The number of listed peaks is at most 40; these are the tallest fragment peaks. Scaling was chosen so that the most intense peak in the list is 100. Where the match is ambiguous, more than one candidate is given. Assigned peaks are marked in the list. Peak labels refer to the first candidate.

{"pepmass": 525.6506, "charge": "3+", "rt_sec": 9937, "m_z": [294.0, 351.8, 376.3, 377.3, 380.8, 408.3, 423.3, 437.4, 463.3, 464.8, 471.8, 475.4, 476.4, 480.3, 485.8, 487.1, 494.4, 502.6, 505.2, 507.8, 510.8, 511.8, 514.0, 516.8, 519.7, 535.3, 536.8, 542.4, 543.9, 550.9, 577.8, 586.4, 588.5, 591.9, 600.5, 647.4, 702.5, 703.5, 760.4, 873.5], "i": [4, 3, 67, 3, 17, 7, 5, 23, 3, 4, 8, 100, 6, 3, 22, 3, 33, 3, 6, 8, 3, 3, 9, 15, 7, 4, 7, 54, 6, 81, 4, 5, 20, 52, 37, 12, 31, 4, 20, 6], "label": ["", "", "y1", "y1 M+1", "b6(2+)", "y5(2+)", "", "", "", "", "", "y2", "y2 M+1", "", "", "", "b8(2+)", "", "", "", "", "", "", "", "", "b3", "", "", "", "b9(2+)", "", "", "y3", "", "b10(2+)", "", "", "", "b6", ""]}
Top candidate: [TMT6plex]-SMSAPGNLLVK[TMT6plex]
ID confidence: 75%
Not ruled out: [TMT6plex]-SMSAPGLNLVK[TMT6plex] (25%)
The order of two neighbouring residues is in doubt.

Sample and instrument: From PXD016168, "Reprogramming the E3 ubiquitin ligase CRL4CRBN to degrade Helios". The sample originates from Homo sapiens. The protease here was trypsin. Setup: Orbitrap Fusion Lumos, CID. MS2 resolution: low (0.5 m/z tolerance).